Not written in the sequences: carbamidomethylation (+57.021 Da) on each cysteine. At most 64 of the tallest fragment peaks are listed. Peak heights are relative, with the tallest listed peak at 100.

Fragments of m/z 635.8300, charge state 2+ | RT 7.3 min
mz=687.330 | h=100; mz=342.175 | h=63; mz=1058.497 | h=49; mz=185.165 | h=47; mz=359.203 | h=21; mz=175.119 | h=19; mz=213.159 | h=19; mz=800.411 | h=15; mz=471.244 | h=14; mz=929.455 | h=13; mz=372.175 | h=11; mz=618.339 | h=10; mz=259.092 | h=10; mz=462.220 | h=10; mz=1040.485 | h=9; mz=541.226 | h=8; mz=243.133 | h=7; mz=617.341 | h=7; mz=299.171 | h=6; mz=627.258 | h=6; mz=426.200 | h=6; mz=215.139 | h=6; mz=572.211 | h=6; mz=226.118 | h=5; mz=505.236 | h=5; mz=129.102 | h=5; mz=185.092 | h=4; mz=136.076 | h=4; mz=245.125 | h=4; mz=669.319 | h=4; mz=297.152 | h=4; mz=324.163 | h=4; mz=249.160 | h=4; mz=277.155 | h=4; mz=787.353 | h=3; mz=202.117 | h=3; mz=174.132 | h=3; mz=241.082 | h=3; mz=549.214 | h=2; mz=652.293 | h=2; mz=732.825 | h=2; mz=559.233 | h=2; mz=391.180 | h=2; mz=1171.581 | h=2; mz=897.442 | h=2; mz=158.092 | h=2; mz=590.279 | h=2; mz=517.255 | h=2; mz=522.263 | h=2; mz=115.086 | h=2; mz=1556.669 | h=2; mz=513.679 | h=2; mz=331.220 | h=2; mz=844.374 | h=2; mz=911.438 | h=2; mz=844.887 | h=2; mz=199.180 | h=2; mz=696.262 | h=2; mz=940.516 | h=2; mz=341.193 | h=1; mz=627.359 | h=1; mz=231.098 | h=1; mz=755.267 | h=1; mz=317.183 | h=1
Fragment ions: 129.102 y1-H2O, 185.165 a2, 213.159 b2, 215.139 internal IE-CO, 226.118 internal PQ, 231.098 internal EE-CO, 241.082 internal EE-H2O, 243.133 internal IE, 259.092 internal EE, 372.175 internal IEE, 391.180 y3, 426.200 internal PQAE, 462.220 y4, 471.244 b4, 541.226 internal PQAED, 590.279 y5, 669.319 y6-H2O, 687.330 y6, 800.411 y7, 911.438 y8-H2O, 929.455 y8, 1040.485 y9-H2O, 1058.497 y9, 1171.581 y10
Call: VIEEIPQAEDK
Conf.: 99%
Monoisotopic mass: 1269.6452 Da
Mass error: +0.2 ppm
Matched intensity: 62%
Backbone bonds with an ion: 8 of 10
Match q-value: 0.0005
Neutral mass: 1269.645 Da
Order taken from the database: E9-K11

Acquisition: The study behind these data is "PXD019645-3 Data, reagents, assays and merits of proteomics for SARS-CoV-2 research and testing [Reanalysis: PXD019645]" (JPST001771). The digesting enzyme was trypsin. Note that the instrument was Orbitrap Fusion Lumos.